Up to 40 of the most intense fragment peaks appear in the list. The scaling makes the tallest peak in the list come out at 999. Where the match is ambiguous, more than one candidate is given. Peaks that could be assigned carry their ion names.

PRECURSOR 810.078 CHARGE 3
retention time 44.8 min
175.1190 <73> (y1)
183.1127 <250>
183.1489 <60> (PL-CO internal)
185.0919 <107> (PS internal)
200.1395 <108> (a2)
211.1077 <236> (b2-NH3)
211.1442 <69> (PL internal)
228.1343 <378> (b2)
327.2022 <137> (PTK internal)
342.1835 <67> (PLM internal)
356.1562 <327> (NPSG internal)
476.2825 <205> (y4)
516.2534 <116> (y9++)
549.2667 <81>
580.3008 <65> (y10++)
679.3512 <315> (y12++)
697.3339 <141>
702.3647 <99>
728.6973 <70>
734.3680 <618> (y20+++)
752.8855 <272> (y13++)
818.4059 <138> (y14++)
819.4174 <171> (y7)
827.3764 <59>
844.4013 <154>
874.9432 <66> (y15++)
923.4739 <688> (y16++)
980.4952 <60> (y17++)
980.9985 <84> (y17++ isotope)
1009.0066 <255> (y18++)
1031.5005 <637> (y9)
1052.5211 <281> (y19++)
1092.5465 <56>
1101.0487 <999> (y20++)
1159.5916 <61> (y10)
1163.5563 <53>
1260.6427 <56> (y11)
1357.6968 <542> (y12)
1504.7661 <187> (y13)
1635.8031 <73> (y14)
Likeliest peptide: LNPSGNPLMFPTKPDEVDTTVR
Conf.: secure
Modifications: none | Molecular formula: C106H170N28O35S | Monoisotopic mass: 2427.2104 Da | Matched intensity: 89% | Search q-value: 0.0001 | Protein match: Slr1270 protein (slr1270, P74182) | Position in protein: 77-98 | Species: Synechocystis sp. | Precursor neutral mass: 2427.212 Da | Residues the ladder does not order: L1-N2, P14-D15, E16-D18, T19-V21

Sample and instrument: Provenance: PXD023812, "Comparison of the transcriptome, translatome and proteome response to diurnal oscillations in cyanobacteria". Species of origin: Synechocystis sp. PCC 6803 substr. GT-I. Sample details: strain: PCC 6803 substrain GT-I; material: cells; medium: BG-11; setting: turbidostat photobioreactor, artificial day-night light regime, 7% CO2. Cleavage enzyme: trypsin. Run on Q Exactive HF, fragmented with HCD.